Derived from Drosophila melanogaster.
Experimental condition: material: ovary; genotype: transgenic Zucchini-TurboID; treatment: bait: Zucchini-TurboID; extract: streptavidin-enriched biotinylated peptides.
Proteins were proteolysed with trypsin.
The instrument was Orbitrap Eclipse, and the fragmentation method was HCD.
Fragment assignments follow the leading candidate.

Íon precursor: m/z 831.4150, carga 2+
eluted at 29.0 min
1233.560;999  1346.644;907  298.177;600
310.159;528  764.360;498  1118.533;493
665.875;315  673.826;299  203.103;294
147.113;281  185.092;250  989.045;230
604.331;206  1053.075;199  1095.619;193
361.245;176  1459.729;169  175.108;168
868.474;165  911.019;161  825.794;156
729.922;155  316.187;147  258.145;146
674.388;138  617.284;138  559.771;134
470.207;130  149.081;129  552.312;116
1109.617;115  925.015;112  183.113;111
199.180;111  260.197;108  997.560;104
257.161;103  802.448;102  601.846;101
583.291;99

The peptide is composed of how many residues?
A total of 12 residues.

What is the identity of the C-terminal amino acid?
Lysine [K].

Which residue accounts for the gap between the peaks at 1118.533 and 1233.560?
The interval measures 115.027 and matches aspartate (D), residue mass 115.027.

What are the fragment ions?
1233.560 -> y8, 1346.644 -> y9, 298.177 -> b3-H2O, 764.360 -> y6, 1118.533 -> y7, 673.826 -> y9++, 203.103 -> b2, 147.113 -> y1, 185.092 -> b2-H2O, 604.331 -> y5, 361.245 -> y3, 1459.729 -> y10, 175.108 -> a2, 316.187 -> b3, 617.284 -> y8++, 559.771 -> y7++, 470.207 -> int(DK(bio)), 260.197 -> y2, 583.291 -> int(LDK(bio))

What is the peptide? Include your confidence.
TTILDK(bio)C(cam)NETIK - 90%

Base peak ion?
m/z 1233.560 is assigned as y8, that is, the last 8 residues (DKCNETIK), charge 1+.